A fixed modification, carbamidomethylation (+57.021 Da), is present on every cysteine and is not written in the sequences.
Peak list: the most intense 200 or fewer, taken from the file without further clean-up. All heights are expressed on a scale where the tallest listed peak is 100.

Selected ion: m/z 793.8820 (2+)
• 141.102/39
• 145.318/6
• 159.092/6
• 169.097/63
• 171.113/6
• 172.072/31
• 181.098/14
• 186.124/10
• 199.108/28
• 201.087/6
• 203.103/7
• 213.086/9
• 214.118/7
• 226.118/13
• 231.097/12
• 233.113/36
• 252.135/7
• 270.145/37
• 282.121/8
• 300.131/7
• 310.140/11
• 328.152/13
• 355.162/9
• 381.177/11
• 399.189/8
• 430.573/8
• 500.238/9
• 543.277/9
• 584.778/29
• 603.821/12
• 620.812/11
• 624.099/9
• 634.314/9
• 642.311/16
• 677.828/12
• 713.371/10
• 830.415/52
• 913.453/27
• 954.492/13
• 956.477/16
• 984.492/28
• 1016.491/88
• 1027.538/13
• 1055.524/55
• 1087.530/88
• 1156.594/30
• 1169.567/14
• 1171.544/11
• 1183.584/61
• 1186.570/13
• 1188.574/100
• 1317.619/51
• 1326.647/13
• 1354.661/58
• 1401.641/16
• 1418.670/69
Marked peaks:
233.113,y2
830.415,y8
1016.491,y9
1087.530,y10
1188.574,y11
1317.619,y12
1418.670,y13
169.097,b2
270.145,b3
399.189,b4
500.238,b5
913.453,b8
984.492,b9
1055.524,b10
1183.584,b11
620.812,b12^2+
1354.661,b13
677.828,b13^2+
1171.544,y11-NH3
1401.641,y13-NH3
252.135,b3-H2O
381.177,b4-H2O
141.102,a2
1027.538,a10
171.113,int PT-CO
172.072,int GN
181.098,int PT-H2O
186.124,int NV-CO
199.108,int PT
203.103,int TE-CO
213.086,int TE-H2O
214.118,int NV
231.097,int TE
300.131,int QGN
310.140,int PTE-H2O
328.152,int PTE
159.092,immonium W
Assignment: APTETAWRAAQGNVD (99%)
Modifications: none
Elemental formula: C67H103N21O24
Mass error: +0.6 ppm
Matched intensity: 82%
Protein match: Matrix metalloproteinase-23 (Mmp23, O88676)
Protein's organism: Mus musculus
Order taken from the database: A1-P2, V14-D15

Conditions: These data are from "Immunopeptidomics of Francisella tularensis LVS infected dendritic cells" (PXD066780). No enzymatic digestion preceded the measurement of these peptides. The experiment used Q Exactive as its mass spectrometer.